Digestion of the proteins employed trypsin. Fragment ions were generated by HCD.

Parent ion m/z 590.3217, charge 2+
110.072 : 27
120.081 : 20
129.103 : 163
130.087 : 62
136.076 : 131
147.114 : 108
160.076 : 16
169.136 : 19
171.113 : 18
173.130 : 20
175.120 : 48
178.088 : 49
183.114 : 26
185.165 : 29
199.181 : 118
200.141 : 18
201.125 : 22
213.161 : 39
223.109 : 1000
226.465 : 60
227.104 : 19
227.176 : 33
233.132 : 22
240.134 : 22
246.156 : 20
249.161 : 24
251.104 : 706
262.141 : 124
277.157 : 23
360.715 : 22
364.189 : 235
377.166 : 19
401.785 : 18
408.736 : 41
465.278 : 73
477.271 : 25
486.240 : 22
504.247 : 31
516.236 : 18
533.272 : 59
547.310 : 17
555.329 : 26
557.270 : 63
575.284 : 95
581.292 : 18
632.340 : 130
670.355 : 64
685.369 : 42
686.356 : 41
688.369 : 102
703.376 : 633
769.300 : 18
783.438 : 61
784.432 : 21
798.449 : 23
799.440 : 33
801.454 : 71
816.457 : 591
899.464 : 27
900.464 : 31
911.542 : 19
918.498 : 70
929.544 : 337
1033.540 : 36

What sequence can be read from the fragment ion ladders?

With a charge of 2+, the precursor at m/z 590.3217 amounts to 1178.629 Da as a neutral molecule.

y series, C-terminal residue first, counted from water plus a proton (19.018):
y1 147.114: +128.096 = K
y2 262.141: +115.027 = D
y3 377.166: +115.025 = D
y4 533.272: +156.106 = R
y5 632.340: +99.068 = V
y6 703.376: +71.036 = A
y7 816.457: +113.081 = L/I
y8 929.544: +113.087 = L/I
End of the y ladder to MH+: 250.09 = maybe C + F, or S + Y; order not shown

b ladder from the N-terminus, baseline proton = 1.007:
b2 251.104: +250.097 = maybe C + F, or S + Y; order not shown
b3 364.189: +113.085 = L/I
b4 477.271: +113.082 = L/I
b 918.498: +441.227 = a gap that this step does not resolve
b 1033.540: +115.042 = D
Taking water and the last b ion from MH+ leaves 128.09 = K

These steps get as far as [gap 250.097]LLAVRDDK, leaving the gaps open. I and L are not distinguished.

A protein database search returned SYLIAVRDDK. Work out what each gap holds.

250.097 Da is SY, whose residues add up to 250.095.
The peptide's calculated mass is 1178.630 Da.

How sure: 0.99
Explained peaks: 129.103 is y1-H2O+, 130.087 is y1-NH3+, 136.076 is imm. Y, 147.114 is y1+, 171.113 is int. AV, 199.181 is int. LI-CO, 223.109 is a2+, 227.176 is int. LI, 249.161 is int. YL-CO, 251.104 is b2+, 262.141 is y2+, 277.157 is int. YL, 364.189 is b3+, 377.166 is y3+, 408.736 is y7++, 465.278 is y8++, 477.271 is b4+, 516.236 is y4-NH3+, 533.272 is y4+, 632.340 is y5+, 685.369 is y6-H2O+, 686.356 is y6-NH3+, 703.376 is y6+, 798.449 is y7-H2O+, 799.440 is y7-NH3+, 816.457 is y7+, 911.542 is y8-H2O+, 918.498 is b8+, 929.544 is y8+, 1033.540 is b9+